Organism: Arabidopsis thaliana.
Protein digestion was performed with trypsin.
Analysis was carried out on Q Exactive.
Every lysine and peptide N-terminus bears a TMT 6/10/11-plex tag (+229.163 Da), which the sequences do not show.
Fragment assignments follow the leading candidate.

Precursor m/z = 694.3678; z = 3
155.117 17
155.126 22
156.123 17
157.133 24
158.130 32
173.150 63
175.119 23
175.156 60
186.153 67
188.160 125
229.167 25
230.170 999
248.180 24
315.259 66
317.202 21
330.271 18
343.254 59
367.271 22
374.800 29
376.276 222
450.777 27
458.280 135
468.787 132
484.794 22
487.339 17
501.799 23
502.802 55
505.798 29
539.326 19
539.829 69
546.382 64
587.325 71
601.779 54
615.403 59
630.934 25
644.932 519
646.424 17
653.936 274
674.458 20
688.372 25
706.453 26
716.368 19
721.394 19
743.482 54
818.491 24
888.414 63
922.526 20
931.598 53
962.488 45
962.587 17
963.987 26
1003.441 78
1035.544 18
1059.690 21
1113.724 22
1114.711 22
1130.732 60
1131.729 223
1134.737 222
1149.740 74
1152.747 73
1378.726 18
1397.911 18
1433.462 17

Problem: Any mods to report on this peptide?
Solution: No, none.

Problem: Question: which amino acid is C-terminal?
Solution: K, that is, lysine.

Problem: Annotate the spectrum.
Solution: tag ion 230.170; a1 315.259; b1 343.254; y2^2 367.271; y1 376.276; b2 458.280; y5^2 539.829; b3 587.325; a4 688.372; b4 716.368; b6 888.414; b7 1003.441

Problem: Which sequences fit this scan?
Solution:
- IDEEGDDSEEKK	high

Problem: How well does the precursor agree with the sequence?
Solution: Taking 694.3666 as the calculated m/z, the error equals +1.7 ppm.

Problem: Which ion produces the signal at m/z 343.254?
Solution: m/z 343.254 corresponds to b1, i.e. the first residue (I), charge 1+.